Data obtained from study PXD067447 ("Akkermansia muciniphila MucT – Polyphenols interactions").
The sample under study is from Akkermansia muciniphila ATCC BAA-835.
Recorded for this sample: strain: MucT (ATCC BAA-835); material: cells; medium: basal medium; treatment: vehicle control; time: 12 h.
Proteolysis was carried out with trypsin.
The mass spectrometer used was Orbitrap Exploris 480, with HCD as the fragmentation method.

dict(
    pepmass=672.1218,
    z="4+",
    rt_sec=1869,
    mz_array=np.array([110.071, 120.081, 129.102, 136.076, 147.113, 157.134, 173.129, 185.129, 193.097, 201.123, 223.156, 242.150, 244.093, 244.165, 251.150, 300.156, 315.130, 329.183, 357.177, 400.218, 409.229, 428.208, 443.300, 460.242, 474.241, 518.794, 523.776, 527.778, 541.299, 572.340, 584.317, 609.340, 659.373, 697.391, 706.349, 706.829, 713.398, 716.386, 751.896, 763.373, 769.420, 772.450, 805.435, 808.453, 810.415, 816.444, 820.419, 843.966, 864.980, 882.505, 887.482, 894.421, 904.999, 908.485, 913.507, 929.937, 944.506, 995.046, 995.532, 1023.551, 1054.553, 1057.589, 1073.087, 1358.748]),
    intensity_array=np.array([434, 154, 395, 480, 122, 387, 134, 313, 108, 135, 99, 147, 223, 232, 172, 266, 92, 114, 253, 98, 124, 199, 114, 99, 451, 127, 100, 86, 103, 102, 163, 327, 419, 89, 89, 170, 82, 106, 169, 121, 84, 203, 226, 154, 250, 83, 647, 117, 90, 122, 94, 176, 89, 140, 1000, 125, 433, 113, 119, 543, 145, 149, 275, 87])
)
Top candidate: IADAGLVGYPNAGKSTLLGDISEAKPK 99%
PTMs: none; Elemental formula: C119H197N31O39; Explained intensity: 60%; Bond coverage: 18 of 26; Source protein: GTPase Obg (obg, B2UQ30); Taxon: Akkermansia muciniphila; Measured neutral mass: 2684.458 Da
Fragment annotation: 913.51 is y18 2+ | 1023.55 is y20 2+ | 136.08 is immonium Y | 944.51 is y9 | 659.37 is y6 | 129.10 is y1-H2O | 157.13 is a2 | 609.34 is y18 3+ | 185.13 is b2 | 1073.09 is y21 2+ | 300.16 is b3 | 357.18 is internal-DAGL | 244.17 is y2 | 244.09 is internal-DAG | 772.45 is y7 | 428.21 is b5 | 1057.59 is y10 | 242.15 is internal-AGL | 201.12 is internal-IS | 173.13 is internal-IS-CO | 147.11 is y1 | 329.18 is internal-EAK | 443.30 is y4 | 995.05 is y19 2+ | 541.30 is b6 | 572.34 is y5 | 400.22 is a5 | 887.48 is y8 | 315.13 is internal-ADAG | 864.98 is y17 2+ | 905.00 is y18-NH3 2+ | 697.39 is b8 | 1358.75 is y13